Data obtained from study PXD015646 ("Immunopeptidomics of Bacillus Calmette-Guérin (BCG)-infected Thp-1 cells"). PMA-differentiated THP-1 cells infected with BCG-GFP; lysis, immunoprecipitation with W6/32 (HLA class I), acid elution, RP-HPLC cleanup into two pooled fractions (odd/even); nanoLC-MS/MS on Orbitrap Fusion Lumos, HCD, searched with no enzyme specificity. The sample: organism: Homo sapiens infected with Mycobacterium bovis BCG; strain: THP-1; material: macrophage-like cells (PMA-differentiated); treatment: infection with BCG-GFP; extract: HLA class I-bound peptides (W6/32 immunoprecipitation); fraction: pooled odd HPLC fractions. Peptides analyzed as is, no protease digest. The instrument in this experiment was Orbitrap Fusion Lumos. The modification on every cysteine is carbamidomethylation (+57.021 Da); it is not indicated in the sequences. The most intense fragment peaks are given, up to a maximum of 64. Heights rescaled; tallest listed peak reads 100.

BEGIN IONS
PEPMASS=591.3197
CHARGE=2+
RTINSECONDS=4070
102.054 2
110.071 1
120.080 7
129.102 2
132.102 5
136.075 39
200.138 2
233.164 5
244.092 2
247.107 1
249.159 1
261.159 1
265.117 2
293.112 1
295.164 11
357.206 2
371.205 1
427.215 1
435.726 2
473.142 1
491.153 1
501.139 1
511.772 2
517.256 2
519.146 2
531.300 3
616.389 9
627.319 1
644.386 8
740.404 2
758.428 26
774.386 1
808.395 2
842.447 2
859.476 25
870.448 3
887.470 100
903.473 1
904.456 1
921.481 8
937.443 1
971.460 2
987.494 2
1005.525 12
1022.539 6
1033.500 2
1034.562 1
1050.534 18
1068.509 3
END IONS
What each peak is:
- y1, 132.102
- y2, 295.164
- y7, 921.481
- y8, 1034.562
- b2, 261.159
- b4, 531.300
- b5, 644.386
- b6, 758.428
- b7, 887.470
- b8, 1050.534
- y7-H2O, 903.473
- y7-NH3, 904.456
- b6-NH3^2+, 371.205
- b7-NH3, 870.448
- b7-NH3^2+, 435.726
- b8-NH3, 1033.500
- b8-NH3^2+, 517.256
- a2, 233.164
- a5, 616.389
- a7, 859.476
- a8, 1022.539
- int. NE, 244.092
- int. EY-CO, 265.117
- int. EY, 293.112
- imm E, 102.054
- imm F, 120.080
- imm Y, 136.075
Possible identities:
- FLRNINEYL	almost certain, 99%
Modifications: none | Theoretical neutral mass: 1180.6241 Da | Intensity explained: 86% | Bonds covered: 7 of 8 | Observed mass: 1180.625 Da